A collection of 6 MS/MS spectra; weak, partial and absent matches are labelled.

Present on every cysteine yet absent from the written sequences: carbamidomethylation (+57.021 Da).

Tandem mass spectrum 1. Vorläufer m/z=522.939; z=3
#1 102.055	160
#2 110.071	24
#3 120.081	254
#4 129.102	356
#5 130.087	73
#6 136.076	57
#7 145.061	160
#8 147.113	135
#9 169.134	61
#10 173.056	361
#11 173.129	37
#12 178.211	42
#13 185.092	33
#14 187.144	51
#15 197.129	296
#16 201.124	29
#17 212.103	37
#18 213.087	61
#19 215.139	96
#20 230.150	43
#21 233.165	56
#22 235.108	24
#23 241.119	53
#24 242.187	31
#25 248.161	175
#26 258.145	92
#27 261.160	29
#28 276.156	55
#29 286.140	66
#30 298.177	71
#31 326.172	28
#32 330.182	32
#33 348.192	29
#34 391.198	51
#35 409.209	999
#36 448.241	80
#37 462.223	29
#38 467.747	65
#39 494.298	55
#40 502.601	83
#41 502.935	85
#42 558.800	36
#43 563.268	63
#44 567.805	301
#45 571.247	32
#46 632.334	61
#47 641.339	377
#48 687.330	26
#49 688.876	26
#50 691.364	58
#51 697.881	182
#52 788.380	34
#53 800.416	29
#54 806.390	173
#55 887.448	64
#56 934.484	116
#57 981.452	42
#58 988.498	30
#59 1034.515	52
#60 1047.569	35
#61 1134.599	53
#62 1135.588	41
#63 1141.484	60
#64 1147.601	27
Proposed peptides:
1. (ac)-ELFSLKDKDAETK at M+1 [0.99]
Explained intensity: 46%
Peak annotations: 641.339 (y11++), 129.102 (y1-H2O), 567.805 (y10++), 120.081 (F immonium), 697.881 (y12++), 248.161 (y2), 806.390 (y7), 102.055 (E immonium), 147.113 (y1), 934.484 (y8), 448.241 (y4), 130.087 (y1-NH3), 467.747 (y8++), 563.268 (y5), 632.334 (b5), 691.364 (y6), 1134.599 (y10), 230.150 (y2-H2O), 1135.588 (y10 isotope), 558.800 (y10-H2O++), 1047.569 (y9), 788.380 (y7-H2O), 330.182 (internal LFS-H2O), 348.192 (internal LFS), 688.876 (y12-H2O++)

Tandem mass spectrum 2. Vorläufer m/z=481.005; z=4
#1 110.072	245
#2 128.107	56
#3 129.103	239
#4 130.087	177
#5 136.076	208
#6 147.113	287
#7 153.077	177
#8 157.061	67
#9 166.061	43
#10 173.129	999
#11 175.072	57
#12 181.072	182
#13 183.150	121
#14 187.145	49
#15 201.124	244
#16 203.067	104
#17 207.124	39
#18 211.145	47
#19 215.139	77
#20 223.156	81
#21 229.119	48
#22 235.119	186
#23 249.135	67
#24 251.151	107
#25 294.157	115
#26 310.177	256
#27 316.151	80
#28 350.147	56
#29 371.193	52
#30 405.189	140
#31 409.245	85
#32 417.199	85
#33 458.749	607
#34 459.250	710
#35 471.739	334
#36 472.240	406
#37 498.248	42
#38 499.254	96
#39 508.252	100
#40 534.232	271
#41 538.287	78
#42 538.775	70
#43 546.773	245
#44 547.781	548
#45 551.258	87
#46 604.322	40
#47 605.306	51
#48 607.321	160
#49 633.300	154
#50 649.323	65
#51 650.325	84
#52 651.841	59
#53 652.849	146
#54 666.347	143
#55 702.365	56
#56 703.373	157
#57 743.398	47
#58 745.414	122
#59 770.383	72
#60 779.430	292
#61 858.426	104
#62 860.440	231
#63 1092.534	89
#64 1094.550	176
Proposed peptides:
1. SISDITPIPHN(deam)GCRPKK [0.99]
Explained intensity: 44%
Peak annotations: 173.129 (a2), 459.250 (y16++++), 547.781 (y9++), 147.113 (y1), 110.072 (H immonium), 201.124 (b2), 129.103 (y1-H2O), 860.440 (y7), 130.087 (y1-NH3), 1094.550 (y9), 703.373 (y12++), 652.849 (y11++), 745.414 (y6), 499.254 (y8++), 417.199 (internal SDIT), 409.245 (internal TPIP), 316.151 (internal ISD), 350.147 (internal PHN(deam)), 604.322 (y10++)

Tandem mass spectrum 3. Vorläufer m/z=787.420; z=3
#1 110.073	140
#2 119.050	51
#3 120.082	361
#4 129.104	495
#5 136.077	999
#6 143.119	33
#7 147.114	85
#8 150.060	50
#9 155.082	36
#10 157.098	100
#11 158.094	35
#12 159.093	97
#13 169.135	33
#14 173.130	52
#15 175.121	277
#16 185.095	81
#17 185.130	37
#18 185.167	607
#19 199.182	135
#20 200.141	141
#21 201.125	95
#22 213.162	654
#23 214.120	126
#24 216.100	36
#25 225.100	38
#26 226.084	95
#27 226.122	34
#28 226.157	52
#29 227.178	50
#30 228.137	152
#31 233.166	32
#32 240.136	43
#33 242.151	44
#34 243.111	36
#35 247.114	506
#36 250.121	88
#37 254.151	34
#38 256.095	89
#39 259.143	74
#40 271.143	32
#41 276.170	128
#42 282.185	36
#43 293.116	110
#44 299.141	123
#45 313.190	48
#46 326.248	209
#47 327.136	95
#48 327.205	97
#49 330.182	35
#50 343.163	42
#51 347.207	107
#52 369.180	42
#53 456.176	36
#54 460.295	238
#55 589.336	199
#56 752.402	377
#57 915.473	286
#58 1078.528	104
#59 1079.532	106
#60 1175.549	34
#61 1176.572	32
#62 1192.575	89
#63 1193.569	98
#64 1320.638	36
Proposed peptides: not identified

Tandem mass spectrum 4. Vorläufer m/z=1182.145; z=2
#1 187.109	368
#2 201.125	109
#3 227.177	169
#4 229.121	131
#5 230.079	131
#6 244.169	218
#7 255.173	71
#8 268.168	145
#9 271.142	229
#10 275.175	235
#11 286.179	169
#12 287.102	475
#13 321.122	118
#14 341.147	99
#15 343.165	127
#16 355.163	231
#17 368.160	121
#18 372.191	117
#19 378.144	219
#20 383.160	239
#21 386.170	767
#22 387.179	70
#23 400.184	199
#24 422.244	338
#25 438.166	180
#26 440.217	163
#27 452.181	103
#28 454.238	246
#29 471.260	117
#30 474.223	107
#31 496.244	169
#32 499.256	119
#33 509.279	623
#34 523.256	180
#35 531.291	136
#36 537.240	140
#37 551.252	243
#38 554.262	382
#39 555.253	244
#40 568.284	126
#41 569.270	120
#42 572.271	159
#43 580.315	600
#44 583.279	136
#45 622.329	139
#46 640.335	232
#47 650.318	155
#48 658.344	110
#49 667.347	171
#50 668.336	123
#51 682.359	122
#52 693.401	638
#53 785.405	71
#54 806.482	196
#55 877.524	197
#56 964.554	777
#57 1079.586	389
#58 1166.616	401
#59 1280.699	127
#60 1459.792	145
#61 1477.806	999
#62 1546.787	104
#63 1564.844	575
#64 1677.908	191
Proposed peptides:
1. SVVGNDLLSPTLSN(deam)SAILASFGAK at M+1 [0.99]
Explained intensity: 71%
Peak annotations: 1477.806 (y15), 964.554 (y10), 386.170 (internal VGND), 693.401 (y7), 509.279 (y5), 580.315 (y6), 1564.844 (y16), 287.102 (internal GND), 1166.616 (y12), 1079.586 (y11), 554.262 (b6-H2O), 187.109 (b2), 422.244 (y4), 555.253 (b6-NH3), 275.175 (y3), 271.142 (internal VGN), 400.184 (internal GNDL), 877.524 (y9), 806.482 (y8), 1677.908 (y17), 667.347 (b7-H2O), 286.179 (b3), 227.177 (internal LL), 440.217 (b5-NH3), 572.271 (b6), 268.168 (b3-H2O), 1459.792 (y15-H2O), 230.079 (internal ND), 229.121 (internal DL), 343.165 (internal NDL), 668.336 (b7-NH3), 682.359 (y14-NH3++), 201.125 (y2-NH3), 387.179 (internal VGND isotope)

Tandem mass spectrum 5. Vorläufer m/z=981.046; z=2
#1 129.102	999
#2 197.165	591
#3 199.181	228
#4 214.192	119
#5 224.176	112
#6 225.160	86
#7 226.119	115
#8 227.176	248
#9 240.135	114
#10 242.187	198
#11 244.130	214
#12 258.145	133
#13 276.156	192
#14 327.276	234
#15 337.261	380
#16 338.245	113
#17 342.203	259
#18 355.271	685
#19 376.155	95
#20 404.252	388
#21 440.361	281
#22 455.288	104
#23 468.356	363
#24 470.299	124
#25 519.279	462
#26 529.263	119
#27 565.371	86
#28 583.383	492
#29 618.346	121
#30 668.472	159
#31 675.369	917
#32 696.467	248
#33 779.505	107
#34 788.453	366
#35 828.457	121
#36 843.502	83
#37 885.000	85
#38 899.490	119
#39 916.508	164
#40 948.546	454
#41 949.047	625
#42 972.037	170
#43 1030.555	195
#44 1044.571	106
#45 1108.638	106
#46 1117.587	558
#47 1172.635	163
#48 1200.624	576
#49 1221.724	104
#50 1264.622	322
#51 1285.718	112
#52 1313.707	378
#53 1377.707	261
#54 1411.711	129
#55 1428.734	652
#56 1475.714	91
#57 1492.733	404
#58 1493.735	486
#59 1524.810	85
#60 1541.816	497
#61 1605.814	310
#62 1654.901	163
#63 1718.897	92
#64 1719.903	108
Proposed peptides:
1. KLIIDIM(ox)SNQIGVDKEK at M+1 [0.99]
Explained intensity: 91%
Peak annotations: 129.102 (y1-H2O), 675.369 (y6), 355.271 (b3), 1428.734 (y13-CH4SO), 949.047 (precursor-CH4SO++ isotope), 1200.624 (y11-CH4SO), 1117.587 (y10), 1541.816 (y14-CH4SO), 583.383 (b5), 1493.735 (y13 isotope), 519.279 (y4), 948.546 (precursor-CH4SO++), 1492.733 (y13), 404.252 (y3), 337.261 (b3-H2O), 1313.707 (y12-CH4SO), 788.453 (y7), 468.356 (b4), 1264.622 (y11), 1605.814 (y14), 440.361 (a4), 1377.707 (y12), 342.203 (internal IID), 696.467 (b6), 227.176 (internal LI), 327.276 (a3), 199.181 (internal LI-CO), 244.130 (internal DK), 242.187 (b2), 1030.555 (y9), 276.156 (y2), 972.037 (precursor-NH3++), 916.508 (y8), 1172.635 (b10), 1654.901 (y15-CH4SO), 668.472 (a6), 258.145 (y2-H2O), 618.346 (y5), 214.192 (a2), 899.490 (y8-NH3), 338.245 (b3-NH3), 224.176 (b2-H2O), 1285.718 (b11), 1719.903 (y15 isotope), 779.505 (b7-CH4SO), 1108.638 (b10-CH4SO), 1044.571 (b9), 1221.724 (b11-CH4SO), 455.288 (internal LIID), 376.155 (internal DIM(ox)), 1718.897 (y15), 1475.714 (y13-NH3), 225.160 (b2-NH3), 565.371 (b5-H2O), 843.502 (b7)

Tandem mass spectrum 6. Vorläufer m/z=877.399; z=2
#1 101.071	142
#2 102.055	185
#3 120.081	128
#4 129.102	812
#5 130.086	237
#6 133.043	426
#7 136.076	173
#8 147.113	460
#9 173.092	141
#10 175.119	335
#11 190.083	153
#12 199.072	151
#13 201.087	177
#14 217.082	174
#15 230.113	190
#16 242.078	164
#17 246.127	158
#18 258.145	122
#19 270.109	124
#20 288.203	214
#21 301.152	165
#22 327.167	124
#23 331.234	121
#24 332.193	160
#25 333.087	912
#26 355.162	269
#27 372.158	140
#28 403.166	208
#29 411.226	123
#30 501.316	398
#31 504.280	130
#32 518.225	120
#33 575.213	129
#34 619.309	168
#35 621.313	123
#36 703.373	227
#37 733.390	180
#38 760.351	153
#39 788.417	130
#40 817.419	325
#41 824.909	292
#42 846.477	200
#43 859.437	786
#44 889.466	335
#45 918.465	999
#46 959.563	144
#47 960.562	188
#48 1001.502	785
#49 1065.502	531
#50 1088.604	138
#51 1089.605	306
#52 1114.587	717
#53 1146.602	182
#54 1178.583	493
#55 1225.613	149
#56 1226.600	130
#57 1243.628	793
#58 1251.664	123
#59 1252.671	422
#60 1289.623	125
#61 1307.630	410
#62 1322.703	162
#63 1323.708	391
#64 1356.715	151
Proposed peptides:
1. GDCIELM(ox)TNSDNVIR at M+1 [0.99]
Explained intensity: 47%
Peak annotations: 918.465 (y8), 333.087 (b3), 1243.628 (y11-CH4SO), 1001.502 (y9-CH4SO), 1114.587 (y10-CH4SO), 1065.502 (y9), 1178.583 (y10), 133.043 (C(cam) immonium), 1307.630 (y11), 501.316 (y4), 175.119 (y1), 817.419 (y7), 703.373 (y6), 288.203 (y2), 403.166 (internal CIE), 102.055 (E immonium), 1356.715 (y12-CH4SO), 575.213 (b5), 1289.623 (y11-H2O)

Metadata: Sample source (organism): Borreliella burgdorferi.